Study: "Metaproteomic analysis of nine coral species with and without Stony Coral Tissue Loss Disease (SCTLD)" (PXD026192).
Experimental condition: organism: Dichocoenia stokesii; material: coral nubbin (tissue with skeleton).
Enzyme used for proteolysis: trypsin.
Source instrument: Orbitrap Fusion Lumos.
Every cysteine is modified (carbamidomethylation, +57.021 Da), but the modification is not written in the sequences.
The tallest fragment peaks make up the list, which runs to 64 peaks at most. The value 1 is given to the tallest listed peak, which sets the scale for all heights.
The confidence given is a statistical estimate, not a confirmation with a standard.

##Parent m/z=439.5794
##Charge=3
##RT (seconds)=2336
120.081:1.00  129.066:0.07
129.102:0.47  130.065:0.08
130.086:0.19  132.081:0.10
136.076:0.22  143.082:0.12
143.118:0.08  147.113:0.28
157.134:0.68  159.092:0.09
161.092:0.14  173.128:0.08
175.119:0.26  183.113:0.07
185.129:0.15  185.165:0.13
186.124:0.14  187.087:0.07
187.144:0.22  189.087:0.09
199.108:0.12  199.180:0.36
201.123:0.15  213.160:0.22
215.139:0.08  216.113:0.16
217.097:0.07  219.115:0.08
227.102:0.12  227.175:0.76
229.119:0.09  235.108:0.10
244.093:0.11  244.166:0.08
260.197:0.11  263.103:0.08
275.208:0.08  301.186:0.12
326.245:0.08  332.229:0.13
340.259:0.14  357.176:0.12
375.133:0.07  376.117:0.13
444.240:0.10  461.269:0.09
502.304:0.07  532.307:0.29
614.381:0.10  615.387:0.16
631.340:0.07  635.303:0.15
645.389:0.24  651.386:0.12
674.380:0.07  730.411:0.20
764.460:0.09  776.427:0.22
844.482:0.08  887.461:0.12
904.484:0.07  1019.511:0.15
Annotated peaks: y1-H2O+ 129.102, y1-NH3+ 130.086, y1+ 147.113, a2+ 157.134, b2+ 185.129, y2+ 275.208, y3+ 332.229, internal LDQ 357.176, internal DQM 375.133, y4-NH3+ 444.240, y4+ 461.269, y5+ 532.307, y6+ 645.389, y7+ 776.427, y8-NH3+ 887.461, y8+ 904.484, y9+ 1019.511
Candidate sequences:
1. AILDQMIAEGKK | 99%
Theoretical neutral mass: 1315.7170 Da
Mass error: -0.5 ppm
Share of listed intensity explained: 32%
Observed mass: 1315.716 Da
Residues the ladder does not order: A1-I2